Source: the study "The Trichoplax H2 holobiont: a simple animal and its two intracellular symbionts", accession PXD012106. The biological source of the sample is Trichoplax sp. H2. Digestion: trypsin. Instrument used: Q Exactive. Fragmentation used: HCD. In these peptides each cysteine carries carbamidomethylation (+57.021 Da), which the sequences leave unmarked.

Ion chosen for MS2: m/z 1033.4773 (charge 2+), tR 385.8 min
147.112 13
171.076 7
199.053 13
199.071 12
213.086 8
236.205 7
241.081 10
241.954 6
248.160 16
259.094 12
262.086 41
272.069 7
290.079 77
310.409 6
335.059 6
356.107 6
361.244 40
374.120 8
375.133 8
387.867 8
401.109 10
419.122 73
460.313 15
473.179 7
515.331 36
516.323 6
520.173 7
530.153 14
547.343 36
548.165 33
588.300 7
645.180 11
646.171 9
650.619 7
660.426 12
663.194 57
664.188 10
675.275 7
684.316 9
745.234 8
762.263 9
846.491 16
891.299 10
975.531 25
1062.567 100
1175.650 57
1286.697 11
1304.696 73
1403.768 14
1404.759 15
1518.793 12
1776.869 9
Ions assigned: 147.112 y1; 241.081 internal EE-H2O; 248.160 y2; 259.094 internal EE; 262.086 a2; 272.069 b2-H2O; 290.079 b2; 356.107 internal EED-H2O; 361.244 y3; 374.120 internal EED; 401.109 b3-H2O; 419.122 b3; 460.313 y4; 520.173 a4; 530.153 b4-H2O; 547.343 y5; 548.165 b4; 645.180 b5-H2O; 660.426 y6; 663.194 b5; 762.263 b6; 846.491 y8; 891.299 b7; 975.531 y9; 1062.567 y10; 1175.650 y11; 1304.696 y12; 1403.768 y13; 1404.759 y13 iso1; 1518.793 y14; 1776.869 y16
First choice: CEEEDVEISEDALSVLTK (0.99)
Modified residues: only the fixed ones; Formula: C85H140N20O37S; Calculated mass: 2064.9409 Da; Mass error: -0.4 ppm; Bonds covered: 15 of 17; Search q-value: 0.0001; From protein: RuvB-like helicase (TRIADDRAFT_36940, B3RKS2); Protein positions: 376-393; Precursor neutral mass: 2064.940 Da; Stretches of unproven order: C1-E2, D11-A12